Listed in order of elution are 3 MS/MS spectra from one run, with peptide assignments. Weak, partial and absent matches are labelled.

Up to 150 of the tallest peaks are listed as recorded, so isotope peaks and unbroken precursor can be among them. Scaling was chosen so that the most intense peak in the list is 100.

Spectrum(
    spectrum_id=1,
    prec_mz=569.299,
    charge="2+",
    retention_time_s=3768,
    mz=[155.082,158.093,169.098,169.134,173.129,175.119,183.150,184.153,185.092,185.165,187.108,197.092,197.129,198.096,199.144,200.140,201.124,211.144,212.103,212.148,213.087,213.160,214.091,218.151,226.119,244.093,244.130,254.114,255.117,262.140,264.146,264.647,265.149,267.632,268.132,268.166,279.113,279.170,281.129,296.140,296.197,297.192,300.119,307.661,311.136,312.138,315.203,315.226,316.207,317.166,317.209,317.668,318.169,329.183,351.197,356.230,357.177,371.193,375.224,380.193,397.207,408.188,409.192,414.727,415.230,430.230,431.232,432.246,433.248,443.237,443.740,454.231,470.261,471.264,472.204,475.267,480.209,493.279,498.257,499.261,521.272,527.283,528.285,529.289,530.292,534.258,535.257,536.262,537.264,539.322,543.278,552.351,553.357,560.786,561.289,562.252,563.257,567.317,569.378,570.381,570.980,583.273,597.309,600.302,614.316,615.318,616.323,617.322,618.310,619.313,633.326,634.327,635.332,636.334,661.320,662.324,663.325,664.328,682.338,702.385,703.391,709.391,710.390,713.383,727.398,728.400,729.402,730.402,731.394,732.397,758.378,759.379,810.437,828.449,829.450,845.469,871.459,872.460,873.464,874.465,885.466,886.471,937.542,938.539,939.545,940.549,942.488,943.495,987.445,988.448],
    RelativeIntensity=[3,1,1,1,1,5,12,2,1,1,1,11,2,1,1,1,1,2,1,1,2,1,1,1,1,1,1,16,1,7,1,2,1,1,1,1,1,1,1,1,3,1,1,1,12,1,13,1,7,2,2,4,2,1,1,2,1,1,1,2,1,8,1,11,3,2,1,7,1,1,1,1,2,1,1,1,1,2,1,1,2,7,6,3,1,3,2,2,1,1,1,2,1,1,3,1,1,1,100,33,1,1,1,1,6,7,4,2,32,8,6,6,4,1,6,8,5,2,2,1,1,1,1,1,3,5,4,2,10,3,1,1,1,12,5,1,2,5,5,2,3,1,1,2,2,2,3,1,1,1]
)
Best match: unknown

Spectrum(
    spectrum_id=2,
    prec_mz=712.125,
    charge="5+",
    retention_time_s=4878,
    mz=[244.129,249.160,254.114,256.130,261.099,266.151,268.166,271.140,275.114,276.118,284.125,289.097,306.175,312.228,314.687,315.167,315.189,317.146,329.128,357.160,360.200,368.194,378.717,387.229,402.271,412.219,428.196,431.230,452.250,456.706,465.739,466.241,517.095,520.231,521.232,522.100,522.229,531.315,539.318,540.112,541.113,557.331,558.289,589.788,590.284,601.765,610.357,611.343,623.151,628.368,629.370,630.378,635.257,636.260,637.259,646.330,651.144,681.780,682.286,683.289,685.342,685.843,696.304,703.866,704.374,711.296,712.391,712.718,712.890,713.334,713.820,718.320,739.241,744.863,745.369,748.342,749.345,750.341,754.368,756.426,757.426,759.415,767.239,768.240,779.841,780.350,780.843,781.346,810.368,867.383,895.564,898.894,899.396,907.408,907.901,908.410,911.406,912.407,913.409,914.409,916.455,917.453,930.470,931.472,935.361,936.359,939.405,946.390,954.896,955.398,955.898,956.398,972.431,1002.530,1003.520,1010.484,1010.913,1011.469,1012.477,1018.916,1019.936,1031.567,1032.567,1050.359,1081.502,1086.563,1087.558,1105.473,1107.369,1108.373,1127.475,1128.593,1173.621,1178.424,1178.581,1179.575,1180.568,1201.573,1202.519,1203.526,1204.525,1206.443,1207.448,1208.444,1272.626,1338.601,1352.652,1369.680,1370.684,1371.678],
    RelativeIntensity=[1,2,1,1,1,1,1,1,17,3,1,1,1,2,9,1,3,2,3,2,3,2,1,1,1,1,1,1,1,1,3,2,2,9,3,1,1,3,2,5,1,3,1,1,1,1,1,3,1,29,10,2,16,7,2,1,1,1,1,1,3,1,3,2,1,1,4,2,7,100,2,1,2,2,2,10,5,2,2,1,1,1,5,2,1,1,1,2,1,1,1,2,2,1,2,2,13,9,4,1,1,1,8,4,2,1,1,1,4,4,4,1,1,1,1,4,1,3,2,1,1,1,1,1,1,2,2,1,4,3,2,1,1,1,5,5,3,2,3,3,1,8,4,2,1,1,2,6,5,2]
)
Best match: no reliable match

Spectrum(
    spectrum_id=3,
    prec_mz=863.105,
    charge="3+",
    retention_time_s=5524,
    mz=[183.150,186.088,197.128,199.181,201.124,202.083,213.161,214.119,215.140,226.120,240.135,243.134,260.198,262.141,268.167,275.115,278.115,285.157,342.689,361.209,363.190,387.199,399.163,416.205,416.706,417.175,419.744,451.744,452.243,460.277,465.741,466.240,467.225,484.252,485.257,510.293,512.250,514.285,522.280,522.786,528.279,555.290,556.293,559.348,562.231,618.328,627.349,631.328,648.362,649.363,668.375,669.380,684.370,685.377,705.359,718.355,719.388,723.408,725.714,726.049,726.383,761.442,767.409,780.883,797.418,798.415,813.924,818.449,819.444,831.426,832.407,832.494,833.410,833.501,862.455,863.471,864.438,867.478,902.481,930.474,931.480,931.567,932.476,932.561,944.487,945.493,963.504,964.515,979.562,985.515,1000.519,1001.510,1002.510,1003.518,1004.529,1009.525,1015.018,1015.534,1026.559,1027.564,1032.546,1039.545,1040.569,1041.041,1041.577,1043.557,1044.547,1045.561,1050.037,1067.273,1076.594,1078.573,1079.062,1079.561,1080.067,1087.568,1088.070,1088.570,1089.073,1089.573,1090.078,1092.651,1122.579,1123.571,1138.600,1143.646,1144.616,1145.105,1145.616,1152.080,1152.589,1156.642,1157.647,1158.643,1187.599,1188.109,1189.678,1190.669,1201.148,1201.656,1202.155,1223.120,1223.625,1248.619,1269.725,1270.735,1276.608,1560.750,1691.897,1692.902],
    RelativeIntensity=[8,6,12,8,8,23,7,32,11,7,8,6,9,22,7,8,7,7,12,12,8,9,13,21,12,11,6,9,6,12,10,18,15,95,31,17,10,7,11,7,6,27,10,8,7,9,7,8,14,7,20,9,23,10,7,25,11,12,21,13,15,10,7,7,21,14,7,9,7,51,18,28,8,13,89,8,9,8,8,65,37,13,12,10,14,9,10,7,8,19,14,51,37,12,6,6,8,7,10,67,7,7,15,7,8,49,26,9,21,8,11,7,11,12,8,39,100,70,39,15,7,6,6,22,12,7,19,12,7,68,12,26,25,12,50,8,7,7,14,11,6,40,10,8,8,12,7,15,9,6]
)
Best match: AAAAGFEKGIDRFDE[Dehydrated]PVLSMRPLD (toss-up, 50%) / AAAAGFE[Dehydrated]KGIDRFDEPVLSMRPLD (long shot, 10%) / AAAAGFEKGIDRFD[Dehydrated]EPVLSMRPLD (long shot, 5%) / AAAAGFEKGID[Dehydrated]RFDEPVLSMRPLD (long shot, 5%) / something else (long shot, 30%)
The site of the modification is ambiguous.
Fragment matches, taking the likeliest candidate:
| m/z | ion |
|---|---|
| 214.119 | b3 |
| 285.157 | b4 |
| 514.285 | y9++ |
| 631.328 | y5 |
| 718.355 | y6 |
| 780.883 | b15++ |
| 985.515 | y17++ |
| 1027.564 | y9 |
| 1041.041 | y18-H2O++ |
| 1050.037 | y18++ |
| 1122.579 | b21++ |
| 1123.571 | y19++ |
| 1138.600 | y10 |
| 1152.080 | y20++ |
| 1152.589 | y20++ isotope |
| 1223.120 | y22++ |
| 1223.625 | y22++ isotope |
| 1560.750 | b15 |

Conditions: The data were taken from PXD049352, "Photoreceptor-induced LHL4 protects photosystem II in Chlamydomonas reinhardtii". Sample: Chlamydomonas reinhardtii. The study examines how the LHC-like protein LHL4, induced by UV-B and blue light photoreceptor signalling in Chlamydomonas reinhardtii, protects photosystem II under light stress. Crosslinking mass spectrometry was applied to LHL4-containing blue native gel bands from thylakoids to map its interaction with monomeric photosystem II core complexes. Proteins were cut into peptides with trypsin. What were the spectra measured on? Orbitrap Exploris 480.